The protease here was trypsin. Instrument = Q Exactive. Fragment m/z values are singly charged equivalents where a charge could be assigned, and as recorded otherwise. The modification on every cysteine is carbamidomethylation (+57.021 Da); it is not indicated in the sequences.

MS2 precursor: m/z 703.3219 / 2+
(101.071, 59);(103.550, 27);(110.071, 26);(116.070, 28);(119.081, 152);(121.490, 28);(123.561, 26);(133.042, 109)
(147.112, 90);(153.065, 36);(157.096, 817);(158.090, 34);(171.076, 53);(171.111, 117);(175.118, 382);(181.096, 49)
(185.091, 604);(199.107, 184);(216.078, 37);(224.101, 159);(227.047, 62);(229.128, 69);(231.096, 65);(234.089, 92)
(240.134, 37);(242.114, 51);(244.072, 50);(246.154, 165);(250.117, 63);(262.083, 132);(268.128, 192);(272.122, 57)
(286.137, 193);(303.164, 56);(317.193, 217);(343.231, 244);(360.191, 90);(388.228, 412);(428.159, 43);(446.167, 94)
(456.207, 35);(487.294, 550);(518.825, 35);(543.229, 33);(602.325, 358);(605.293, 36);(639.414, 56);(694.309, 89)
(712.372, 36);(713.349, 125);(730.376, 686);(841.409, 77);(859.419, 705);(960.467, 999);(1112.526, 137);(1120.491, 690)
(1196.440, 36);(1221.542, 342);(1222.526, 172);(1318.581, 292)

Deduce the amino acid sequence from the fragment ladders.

The 2+ precursor at m/z 703.3219 corresponds to a neutral mass of 1404.629 Da.

The y ions, taken from the C-terminus, build up from water plus a proton (19.018):
y1 175.118: +156.100 = R
y2 246.154: +71.036 = A
y3 317.193: +71.039 = A
y4 388.228: +71.035 = A
y5 487.294: +99.066 = V
y6 602.325: +115.031 = D
y7 730.376: +128.051 = Q
y8 859.419: +129.043 = E
y9 960.467: +101.048 = T
y10 1120.491: +160.024 = C(+57.02)
y11 1221.542: +101.051 = T
Gap from the last y ion to MH+: 184.09 = a gap (could be P + S, in either order)

From a start of one proton (1.007), the b ions read from the N-terminal end:
b2 185.091: +184.084 = a gap (could be P + S, in either order)
b3 286.137: +101.046 = T
b4 446.167: +160.030 = C(+57.02)

Putting the steps together: (184.084 Da)TCTEQDVAAAR. This is not a full sequence.

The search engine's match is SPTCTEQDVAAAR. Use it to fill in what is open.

184.084 = SP (calculated 184.085)
Calculated mass 1404.630 Da; observed 1404.629 Da.

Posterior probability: 99%
Peaks accounted for: {"960.467": "y9", "157.096": "a2", "859.419": "y8", "1120.491": "y10", "730.376": "y7", "185.091": "b2", "487.294": "y5", "388.228": "y4", "175.118": "y1", "602.325": "y6", "1221.542": "y11", "317.193": "y3", "286.137": "b3", "268.128": "b3-H2O", "199.107": "internal-PT", "246.154": "y2", "262.083": "internal-TC", "713.349": "y7-NH3", "171.111": "internal-VA", "133.042": "imm C(cam)", "446.167": "b4", "234.089": "internal-TC-CO", "694.309": "precursor-H2O^2+", "841.409": "y8-H2O", "229.128": "y2-NH3", "231.096": "internal-TE", "101.071": "imm Q", "244.072": "internal-TC-H2O", "181.096": "internal-PT-H2O", "428.159": "b4-H2O", "712.372": "y7-H2O", "158.090": "y1-NH3"}